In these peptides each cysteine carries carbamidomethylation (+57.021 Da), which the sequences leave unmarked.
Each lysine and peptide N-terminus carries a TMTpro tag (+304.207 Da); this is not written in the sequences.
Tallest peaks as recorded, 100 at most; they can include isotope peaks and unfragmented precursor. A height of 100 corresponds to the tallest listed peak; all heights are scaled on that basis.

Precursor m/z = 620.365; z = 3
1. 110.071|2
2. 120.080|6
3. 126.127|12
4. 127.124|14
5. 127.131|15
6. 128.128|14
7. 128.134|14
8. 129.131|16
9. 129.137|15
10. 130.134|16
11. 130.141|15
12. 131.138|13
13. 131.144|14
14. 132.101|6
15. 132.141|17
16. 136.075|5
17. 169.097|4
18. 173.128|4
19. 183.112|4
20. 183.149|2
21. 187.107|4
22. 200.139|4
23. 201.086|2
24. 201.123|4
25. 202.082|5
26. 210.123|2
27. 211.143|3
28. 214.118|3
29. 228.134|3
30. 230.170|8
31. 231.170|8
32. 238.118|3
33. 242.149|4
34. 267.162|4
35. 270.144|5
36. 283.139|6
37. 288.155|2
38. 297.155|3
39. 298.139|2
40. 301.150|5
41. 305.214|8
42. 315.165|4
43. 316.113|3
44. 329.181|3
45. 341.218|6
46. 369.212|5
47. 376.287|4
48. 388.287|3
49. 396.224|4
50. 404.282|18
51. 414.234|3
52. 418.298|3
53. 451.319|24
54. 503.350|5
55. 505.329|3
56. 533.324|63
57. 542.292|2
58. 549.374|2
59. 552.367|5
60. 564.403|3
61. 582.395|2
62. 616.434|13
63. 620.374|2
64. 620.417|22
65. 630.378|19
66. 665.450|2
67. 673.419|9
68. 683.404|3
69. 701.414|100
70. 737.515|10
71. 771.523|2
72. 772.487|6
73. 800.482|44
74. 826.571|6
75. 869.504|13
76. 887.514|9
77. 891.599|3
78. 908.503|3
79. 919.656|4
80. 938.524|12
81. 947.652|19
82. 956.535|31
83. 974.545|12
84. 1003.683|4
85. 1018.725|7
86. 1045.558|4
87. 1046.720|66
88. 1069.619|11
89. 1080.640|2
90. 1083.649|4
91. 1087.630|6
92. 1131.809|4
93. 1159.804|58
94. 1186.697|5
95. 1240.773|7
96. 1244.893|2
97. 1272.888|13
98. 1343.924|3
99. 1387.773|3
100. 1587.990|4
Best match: VEPAVSSIVNSIQVL [high]
PTMs: only the fixed ones
Molecular formula: C77[13C]7H144N18[15N]2O26
Protein: Ribosome-binding protein 1 (Rrbp1, Q99PL5)
Location: 149-163
Taxon: Mus musculus
Measured neutral mass: 1858.073 Da
Peptide ends: one end was not made by the enzyme
Ion assignments:
b4: 701.414
b2: 533.324
b5: 800.482
b7-H2O: 956.535
b3: 630.378
b1: 404.282
tag reporter: 132.141
tag reporter: 130.134
tag reporter: 129.131
tag reporter: 127.131
tag reporter: 129.137
tag reporter: 130.141
tag reporter: 131.144
tag reporter: 128.128
tag reporter: 128.134
tag reporter: 127.124
b6-H2O: 869.504
tag reporter: 131.138
b7: 974.545
tag reporter: 126.127
b8-H2O: 1069.619
a4: 673.419
b6: 887.514
y2: 231.170
whole tag: 305.214
y3-H2O: 341.218
int(VNS-H2O): 283.139
a5: 772.487
b8: 1087.630
int(VNS): 301.150
b9: 1186.697
int(SSI-H2O): 270.144
int(NS): 202.082
int(IQ): 242.149
int(VS): 187.107
int(SI-CO): 173.128
a1: 376.287
int(QV-CO): 200.139
int(PA): 169.097
int(SI): 201.123
int(NSI): 315.165
int(SI-H2O): 183.112
int(QV): 228.134
int(VN): 214.118
int(NSI-H2O): 297.155
b4-H2O: 683.404
int(SIQ): 329.181
int(SIVN): 414.234
a2: 505.329
b11: 1387.773
int(SSI): 288.155
int(EPA): 298.139

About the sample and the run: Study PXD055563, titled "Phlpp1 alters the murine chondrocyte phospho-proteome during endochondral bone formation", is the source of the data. The sample material stems from Mus musculus. Experimental condition: material: chondrocytes; extract: total protein (unenriched); fraction: 12. Cleavage enzyme: trypsin. Spectra from Orbitrap Fusion Lumos.